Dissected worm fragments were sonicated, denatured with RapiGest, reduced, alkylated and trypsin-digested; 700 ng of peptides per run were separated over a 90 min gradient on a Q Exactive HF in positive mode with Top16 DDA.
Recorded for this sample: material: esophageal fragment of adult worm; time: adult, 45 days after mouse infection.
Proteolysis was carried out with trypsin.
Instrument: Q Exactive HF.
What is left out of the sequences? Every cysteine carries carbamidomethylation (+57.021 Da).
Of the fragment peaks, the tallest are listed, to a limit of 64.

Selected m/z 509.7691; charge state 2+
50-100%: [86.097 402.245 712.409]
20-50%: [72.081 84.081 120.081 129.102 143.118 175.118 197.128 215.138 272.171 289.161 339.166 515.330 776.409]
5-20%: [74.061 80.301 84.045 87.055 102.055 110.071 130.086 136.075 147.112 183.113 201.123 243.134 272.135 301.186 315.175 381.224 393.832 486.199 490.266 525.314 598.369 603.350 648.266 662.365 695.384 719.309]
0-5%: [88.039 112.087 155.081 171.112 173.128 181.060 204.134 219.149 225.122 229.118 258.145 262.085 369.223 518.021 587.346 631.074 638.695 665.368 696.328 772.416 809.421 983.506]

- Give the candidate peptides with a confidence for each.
  ELNM[Oxidation]ILNR
Est. probability: 99%

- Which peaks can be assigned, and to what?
  y1 at 175.118, y2 at 289.161, y3 at 402.245, y4 at 515.330, y5 at 662.365, y6 at 776.409, b2 at 243.134, y2-17 at 272.135, y5-64 at 598.369, y6-64 at 712.409, b2-18 at 225.122, b3-18 at 339.166, b4-18 at 486.199, a1 at 102.055, a2 at 215.138, internal NM[Oxidation] at 262.085, E-18 immonium at 84.045, L/I immonium at 86.097, N immonium at 87.055, R-17 immonium at 112.087

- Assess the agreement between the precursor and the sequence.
  The calculated m/z equals 509.7711; accordingly, the error equals -4.0 ppm.

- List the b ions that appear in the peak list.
  b2.

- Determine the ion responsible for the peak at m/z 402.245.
  The peak at m/z 402.245 is assigned to y3, which represents the last 3 residues (LNR), charge 1+.

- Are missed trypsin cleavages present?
  It has none.